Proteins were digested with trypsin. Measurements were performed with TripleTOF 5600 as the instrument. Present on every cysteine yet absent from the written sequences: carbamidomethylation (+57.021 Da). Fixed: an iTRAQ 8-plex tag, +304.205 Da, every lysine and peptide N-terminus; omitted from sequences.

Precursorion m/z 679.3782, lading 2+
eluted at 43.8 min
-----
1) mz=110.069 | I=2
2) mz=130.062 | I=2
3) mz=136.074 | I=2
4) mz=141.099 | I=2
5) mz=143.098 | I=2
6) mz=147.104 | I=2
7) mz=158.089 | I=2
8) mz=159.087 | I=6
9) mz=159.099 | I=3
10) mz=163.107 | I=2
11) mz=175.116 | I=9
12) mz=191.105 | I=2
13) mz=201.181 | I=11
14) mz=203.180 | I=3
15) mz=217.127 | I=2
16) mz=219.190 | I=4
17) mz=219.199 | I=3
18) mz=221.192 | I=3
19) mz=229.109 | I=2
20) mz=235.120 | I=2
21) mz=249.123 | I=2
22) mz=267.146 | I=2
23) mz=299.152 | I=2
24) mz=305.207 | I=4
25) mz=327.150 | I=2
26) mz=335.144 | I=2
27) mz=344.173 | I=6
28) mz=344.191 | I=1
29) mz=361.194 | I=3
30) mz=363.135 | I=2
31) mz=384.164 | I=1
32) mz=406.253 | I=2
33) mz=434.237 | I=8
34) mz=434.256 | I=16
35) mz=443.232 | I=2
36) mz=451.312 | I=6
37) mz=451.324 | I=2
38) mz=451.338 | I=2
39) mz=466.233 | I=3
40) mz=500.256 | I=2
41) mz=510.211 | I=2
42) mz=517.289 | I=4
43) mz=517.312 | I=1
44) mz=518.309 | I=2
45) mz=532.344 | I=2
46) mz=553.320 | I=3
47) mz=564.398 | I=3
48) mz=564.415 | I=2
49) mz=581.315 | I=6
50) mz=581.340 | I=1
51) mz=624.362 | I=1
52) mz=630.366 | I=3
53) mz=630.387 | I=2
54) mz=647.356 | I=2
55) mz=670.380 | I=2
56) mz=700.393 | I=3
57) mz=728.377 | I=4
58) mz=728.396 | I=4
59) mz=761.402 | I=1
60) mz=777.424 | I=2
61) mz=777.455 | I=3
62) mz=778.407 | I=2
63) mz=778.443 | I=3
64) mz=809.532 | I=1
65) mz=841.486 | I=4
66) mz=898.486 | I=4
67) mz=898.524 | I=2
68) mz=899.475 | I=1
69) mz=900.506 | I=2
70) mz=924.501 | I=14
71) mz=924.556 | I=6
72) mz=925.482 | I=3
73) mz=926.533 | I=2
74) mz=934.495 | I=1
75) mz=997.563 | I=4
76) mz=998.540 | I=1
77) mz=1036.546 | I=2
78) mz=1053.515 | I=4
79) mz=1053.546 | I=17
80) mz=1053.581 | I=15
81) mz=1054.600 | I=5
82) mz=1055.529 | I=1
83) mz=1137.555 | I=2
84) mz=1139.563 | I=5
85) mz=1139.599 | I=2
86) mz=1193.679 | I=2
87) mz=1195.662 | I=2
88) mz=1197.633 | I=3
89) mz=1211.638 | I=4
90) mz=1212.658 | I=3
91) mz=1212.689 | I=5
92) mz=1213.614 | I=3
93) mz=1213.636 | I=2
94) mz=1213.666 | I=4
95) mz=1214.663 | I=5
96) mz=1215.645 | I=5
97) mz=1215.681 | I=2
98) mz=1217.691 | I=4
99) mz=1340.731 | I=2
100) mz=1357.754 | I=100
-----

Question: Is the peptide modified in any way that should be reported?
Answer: The answer is no.

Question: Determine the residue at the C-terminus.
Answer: Arginine, R.

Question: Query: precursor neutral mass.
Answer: A neutral mass of 1356.742 Da follows from (m/z − 1.00728) × 2.

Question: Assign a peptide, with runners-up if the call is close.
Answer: EFFLGVWR (almost certain, 99%)

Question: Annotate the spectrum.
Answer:
158.089 → y1-NH3
175.116 → y1
344.173 → y2-NH3
361.194 → y2
406.253 → a1
434.256 → b1
443.232 → y3-NH3
500.256 → y4-NH3
517.289 → y4
553.320 → a2
581.315 → b2
630.366 → y5
670.380 → precursor-H2O²⁺
700.393 → a3
728.396 → b3
777.455 → y6
841.486 → b4
898.486 → b5
924.501 → y7
997.563 → b6
1357.754 → precursor